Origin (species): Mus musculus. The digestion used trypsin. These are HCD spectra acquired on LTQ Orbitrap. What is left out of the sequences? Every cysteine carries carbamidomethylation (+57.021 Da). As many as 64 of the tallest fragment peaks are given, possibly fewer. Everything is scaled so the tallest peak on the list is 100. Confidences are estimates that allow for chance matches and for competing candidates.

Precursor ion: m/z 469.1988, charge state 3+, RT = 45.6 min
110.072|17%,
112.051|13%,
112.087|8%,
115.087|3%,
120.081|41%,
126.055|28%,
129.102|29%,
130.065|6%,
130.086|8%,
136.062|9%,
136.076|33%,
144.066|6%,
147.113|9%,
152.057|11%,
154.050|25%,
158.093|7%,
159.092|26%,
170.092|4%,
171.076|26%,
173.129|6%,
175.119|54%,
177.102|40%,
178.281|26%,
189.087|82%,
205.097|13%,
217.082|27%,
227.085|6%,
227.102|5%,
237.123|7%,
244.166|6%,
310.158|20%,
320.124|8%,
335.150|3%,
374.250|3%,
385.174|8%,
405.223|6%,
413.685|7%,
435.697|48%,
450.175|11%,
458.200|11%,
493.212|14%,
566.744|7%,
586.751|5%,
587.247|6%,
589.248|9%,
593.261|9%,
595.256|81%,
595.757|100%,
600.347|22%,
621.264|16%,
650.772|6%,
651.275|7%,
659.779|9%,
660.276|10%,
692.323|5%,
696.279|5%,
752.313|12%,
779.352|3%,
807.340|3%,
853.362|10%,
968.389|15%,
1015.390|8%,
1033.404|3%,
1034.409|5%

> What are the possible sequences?
1) SEGFDTYRCDR 0.99

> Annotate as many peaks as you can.
175.12 is y1 +R, 450.18 is y3 +CD, 385.17 is y5++ +YR, 435.70 is y6++ +T, 493.21 is y7++ +D, 566.74 is y8++ +F, 595.26 is y9++ +G, 659.78 is y10++ +E, 217.08 is b2 +SE, 158.09 is y1-NH3, 589.25 is y4-NH3, 752.31 is y5-NH3, 853.36 is y6-NH3, 968.39 is y7-NH3, 650.77 is y10-H2O++, 189.09 is a2, 177.10 is internal-GF-CO, 205.10 is internal-GF, 320.12 is internal-GFD, 112.09 is imm R-NH3, 120.08 is imm F, 136.08 is imm Y, 595.76 is y9++ iso1, 651.28 is y10-H2O++ iso1, 660.28 is y10++ iso1